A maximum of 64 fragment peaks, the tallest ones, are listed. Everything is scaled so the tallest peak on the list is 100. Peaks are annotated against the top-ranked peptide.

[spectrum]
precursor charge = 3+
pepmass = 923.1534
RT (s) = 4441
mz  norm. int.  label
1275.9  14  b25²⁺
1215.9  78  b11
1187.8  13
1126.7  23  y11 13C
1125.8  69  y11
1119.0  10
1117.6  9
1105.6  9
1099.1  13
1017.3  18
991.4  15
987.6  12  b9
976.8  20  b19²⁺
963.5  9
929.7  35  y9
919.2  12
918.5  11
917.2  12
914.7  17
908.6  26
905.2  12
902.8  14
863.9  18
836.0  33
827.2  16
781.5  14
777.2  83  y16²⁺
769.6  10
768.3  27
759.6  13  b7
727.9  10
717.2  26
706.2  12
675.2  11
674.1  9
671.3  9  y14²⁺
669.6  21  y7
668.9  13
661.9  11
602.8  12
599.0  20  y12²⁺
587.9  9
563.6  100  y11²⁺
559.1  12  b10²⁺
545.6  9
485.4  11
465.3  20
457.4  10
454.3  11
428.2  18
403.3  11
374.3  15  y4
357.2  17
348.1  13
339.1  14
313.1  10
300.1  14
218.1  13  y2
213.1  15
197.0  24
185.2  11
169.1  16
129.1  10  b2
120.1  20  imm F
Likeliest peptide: GAVFVRELDEVPDSGAPVIFSAHGVAK (very high, 99%)
Modified residues: none | Monoisotopic mass: 2766.4341 Da | Precursor error: +1.5 ppm | Matched intensity: 46% | Bonds covered: 13 of 26 | Residues the ladder does not order: G1-A2, V3-E7, L8-D9, P12-D13, S14-G15, P17-V18, S21-H23, G24-V25, A26-K27

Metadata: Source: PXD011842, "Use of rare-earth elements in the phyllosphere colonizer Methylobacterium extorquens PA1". Species: Methylorubrum extorquens PA1. The sample: strain: PA1; material: bacterial cells. The digesting enzyme was trypsin. Instrument used: Orbitrap Fusion. Fragmentation used: HCD. Fragments were measured at unit resolution, so match them within 0.5 m/z.